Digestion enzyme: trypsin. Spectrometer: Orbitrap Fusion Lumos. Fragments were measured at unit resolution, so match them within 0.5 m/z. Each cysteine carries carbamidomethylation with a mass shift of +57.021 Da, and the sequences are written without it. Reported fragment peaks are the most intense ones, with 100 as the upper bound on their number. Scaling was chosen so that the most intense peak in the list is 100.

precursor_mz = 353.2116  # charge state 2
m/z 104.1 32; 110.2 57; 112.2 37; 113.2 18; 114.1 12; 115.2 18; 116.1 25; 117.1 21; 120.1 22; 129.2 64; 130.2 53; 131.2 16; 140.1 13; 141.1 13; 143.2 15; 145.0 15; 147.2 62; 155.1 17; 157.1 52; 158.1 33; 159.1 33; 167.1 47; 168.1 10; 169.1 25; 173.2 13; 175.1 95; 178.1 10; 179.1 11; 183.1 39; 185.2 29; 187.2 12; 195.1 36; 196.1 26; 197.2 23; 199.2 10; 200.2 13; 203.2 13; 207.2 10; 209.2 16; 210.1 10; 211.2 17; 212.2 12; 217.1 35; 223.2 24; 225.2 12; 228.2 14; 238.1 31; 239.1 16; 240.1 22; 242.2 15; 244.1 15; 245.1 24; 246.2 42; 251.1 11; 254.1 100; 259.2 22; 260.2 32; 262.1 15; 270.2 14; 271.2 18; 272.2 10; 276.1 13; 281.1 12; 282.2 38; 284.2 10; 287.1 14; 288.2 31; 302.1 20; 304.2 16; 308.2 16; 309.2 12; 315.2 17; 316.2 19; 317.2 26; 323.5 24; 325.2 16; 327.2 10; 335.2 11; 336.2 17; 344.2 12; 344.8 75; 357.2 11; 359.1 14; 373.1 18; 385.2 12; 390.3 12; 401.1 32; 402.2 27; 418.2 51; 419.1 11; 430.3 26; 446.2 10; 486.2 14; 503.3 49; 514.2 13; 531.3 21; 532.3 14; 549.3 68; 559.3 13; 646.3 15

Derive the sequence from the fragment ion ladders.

The precursor's neutral mass is 704.409 Da, given m/z 353.2116 and charge 2+.

The b-ion series, read from the N-terminus, with a start of 1.007 (one proton):
b2 175.1: +174.1 = maybe S + S
b3 276.1: +101.0 = T
b5 446.2: +170.1 = a gap consistent with A + V, or G + L/I
b6 559.3: +113.1 = L/I
What is left from the last b ion to MH+ less water: 128.1 = K/Q

Partial sequence: <gap 174.1>T<gap 170.1>L(K/Q). Leu and Ile weigh the same, so both are written L.

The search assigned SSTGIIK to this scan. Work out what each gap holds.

174.1: SS, 174.064 by calculation
170.1: GI, 170.106 by calculation
Its calculated mass is 704.407 Da, and the precursor gives 704.409.

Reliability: secure
Fragment ions: 260.2 is y2, 430.3 is y4, 175.1 is b2, 276.1 is b3, 446.2 is b5, 559.3 is b6, 129.2 is y1-H2O, 157.1 is b2-H2O, 147.2 is y1 or a2